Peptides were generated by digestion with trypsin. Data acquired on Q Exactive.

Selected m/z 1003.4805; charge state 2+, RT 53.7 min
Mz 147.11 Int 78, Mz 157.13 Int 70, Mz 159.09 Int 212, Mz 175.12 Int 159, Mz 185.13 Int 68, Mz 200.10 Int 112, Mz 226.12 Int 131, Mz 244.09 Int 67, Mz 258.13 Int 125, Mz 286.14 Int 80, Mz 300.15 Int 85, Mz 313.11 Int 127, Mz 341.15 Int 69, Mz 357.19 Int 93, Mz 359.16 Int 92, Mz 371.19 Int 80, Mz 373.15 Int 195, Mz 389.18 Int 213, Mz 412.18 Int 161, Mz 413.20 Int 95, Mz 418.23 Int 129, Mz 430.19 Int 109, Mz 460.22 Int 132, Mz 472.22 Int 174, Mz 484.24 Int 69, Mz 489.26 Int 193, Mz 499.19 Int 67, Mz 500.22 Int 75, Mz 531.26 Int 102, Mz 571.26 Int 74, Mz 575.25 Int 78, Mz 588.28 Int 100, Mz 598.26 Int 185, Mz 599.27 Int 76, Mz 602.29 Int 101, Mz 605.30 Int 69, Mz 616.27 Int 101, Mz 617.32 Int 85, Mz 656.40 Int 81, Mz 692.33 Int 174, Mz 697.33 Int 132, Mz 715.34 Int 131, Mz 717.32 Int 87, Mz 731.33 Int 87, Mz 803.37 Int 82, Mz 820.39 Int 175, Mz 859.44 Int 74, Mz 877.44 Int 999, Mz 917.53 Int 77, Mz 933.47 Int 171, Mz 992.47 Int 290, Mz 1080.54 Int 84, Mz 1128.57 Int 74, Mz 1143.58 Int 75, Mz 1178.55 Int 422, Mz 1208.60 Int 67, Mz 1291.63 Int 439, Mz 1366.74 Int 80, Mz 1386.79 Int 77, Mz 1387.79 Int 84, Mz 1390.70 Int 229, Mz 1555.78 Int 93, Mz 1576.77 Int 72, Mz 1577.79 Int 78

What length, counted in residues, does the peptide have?
18 residues.

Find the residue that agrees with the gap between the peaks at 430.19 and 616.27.
The gap is 186.08, which matches tryptophan (W), residue mass 186.08.

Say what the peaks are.
147.11: y1
159.09: immonium W
200.10: internal QA
226.12: b3-H2O
258.13: internal AW
286.14: internal VDA
341.15: b4-H2O
359.16: b4
373.15: internal DAW
389.18: internal PYQ
412.18: b5-H2O
418.23: y4
430.19: b5
460.22: internal PYQA
472.22: internal VDAW
489.26: y5
531.26: internal PYQAA
588.28: a6
598.26: b6-H2O
602.29: internal PYQAAA
616.27: b6
617.32: y6
697.33: b7-H2O
715.34: b7
877.44: y8
992.47: y9
1178.55: y10
1291.63: y11
1390.70: y12
1576.77: y13
1577.79: y13 isotope

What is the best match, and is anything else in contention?
GSVDAWVIWDPYQAAAEK [90%]

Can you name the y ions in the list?
y1, y4, y5, y6, y8, y9, y10, y11, y12 and y13.

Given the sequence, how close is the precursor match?
Theoretical m/z = 1003.4863, thus error = -5.8 ppm.

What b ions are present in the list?
b4, b5, b6 and b7.